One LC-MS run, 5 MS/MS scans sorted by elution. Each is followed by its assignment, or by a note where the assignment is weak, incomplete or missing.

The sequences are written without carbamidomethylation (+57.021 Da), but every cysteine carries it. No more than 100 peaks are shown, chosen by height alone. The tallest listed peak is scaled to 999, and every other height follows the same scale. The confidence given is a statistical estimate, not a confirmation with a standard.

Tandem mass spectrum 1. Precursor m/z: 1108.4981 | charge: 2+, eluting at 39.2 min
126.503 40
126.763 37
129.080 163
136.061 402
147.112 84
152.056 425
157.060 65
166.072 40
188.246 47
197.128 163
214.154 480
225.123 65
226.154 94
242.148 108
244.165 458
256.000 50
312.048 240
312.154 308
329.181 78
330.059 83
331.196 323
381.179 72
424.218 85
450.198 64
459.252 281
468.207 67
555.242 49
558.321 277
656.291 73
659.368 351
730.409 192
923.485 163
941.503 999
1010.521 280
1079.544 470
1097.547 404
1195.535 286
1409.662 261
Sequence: QISSSSTGCLSS[+79.9663]PNATVQSPK
P(correct): 0.98
Explained peaks: 147.112 y1; 244.165 y2; 331.196 y3; 459.252 y4; 558.321 y5; 659.368 y6; 730.409 y7; 941.503 y9; 1195.535 y11; 242.148 b2; 329.181 b3; 226.154 y2-H2O; 923.485 y9-H2O; 1010.521 y10-H3PO4; 1097.547 y11-H3PO4; 225.123 b2-NH3; 312.154 b3-NH3; 214.154 a2

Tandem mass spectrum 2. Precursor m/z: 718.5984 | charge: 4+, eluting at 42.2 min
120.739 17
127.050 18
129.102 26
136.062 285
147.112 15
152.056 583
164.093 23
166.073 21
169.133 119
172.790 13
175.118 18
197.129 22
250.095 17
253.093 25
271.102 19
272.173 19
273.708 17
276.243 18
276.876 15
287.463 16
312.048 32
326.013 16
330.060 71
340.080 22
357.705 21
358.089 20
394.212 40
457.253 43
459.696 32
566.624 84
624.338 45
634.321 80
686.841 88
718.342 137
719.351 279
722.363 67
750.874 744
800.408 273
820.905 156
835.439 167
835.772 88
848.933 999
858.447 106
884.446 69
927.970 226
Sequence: NSS[+79.9663]PQRPAVSAPVGASEIAEETRPGQR
P(correct): 0.65
Other possibilities: NS[+79.9663]SPQRPAVSAPVGASEIAEETRPGQR 0.25
Explained peaks (first sequence): 175.118 y1; 457.253 y4; 357.705 y6^2+; 686.841 y12^2+; 722.363 y13^2+; 750.874 y14^2+; 800.408 y15^2+; 848.933 y16^2+; 884.446 y17^2+; 927.970 y18^2+; 459.696 b8^2+; 634.321 y11-H2O^2+; 271.102 b3-H3PO4; 169.133 internal PV-CO; 197.129 internal PV

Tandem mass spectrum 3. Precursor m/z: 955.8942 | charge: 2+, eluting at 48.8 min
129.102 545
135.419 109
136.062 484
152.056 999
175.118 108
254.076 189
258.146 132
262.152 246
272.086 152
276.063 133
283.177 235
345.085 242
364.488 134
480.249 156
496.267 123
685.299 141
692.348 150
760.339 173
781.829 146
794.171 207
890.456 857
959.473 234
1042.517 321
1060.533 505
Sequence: DCSYGAVTS[+79.9663]PTSTLESR
P(correct): 0.90
Explained peaks: 175.118 y1; 262.152 y2; 692.348 y6; 890.456 y8; 276.063 b2; 959.473 y9-H3PO4; 480.249 y9-H3PO4^2+; 1060.533 y10-H3PO4; 345.085 b3-H2O

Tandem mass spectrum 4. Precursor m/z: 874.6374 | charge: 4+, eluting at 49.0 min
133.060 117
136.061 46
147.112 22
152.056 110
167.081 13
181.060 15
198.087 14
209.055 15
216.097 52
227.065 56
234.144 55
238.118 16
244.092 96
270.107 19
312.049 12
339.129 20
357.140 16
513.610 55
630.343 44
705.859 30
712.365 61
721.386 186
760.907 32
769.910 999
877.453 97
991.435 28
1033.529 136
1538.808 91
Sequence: DQPDGSSLS[+79.9663]PAQS[+79.9663]PSQSQPPAASSLREPGLESK
P(correct): 0.40
Other possibilities: DQPDGS[+79.9663]SLS[+79.9663]PAQSPSQSQPPAASSLREPGLESK 0.10; DQPDGSS[+79.9663]LS[+79.9663]PAQSPSQSQPPAASSLREPGLESK 0.10; DQPDGS[+79.9663]SLSPAQS[+79.9663]PSQSQPPAASSLREPGLESK 0.10; something else 0.30
Explained peaks (first sequence): 147.112 y1; 234.144 y2; 630.343 y6; 721.386 y14^2+; 1538.808 y15; 769.910 y15^2+; 513.610 y15^3+; 877.453 y17^2+; 1033.529 y20^2+; 244.092 b2; 760.907 y15-H2O^2+; 227.065 b2-NH3; 216.097 a2; 270.107 internal PDG; 357.140 internal PDGS

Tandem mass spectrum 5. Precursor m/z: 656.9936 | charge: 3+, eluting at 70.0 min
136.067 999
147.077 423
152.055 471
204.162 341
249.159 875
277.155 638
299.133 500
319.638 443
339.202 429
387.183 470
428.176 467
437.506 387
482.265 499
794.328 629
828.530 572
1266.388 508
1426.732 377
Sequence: IYSVEALPVAAVNVQS[+79.9663]TQ
P(correct): 0.40
Other possibilities: IYSVEALPVAAVNVQST[+79.9663]Q 0.10; something else 0.50
Explained peaks (first sequence): 147.077 y1; 277.155 b2; 249.159 a2; 339.202 internal PVAA

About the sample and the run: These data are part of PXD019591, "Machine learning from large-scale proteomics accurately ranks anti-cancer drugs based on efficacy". The sample was prepared from Homo sapiens. The peptides result from digestion with trypsin. The data come from Q Exactive Plus.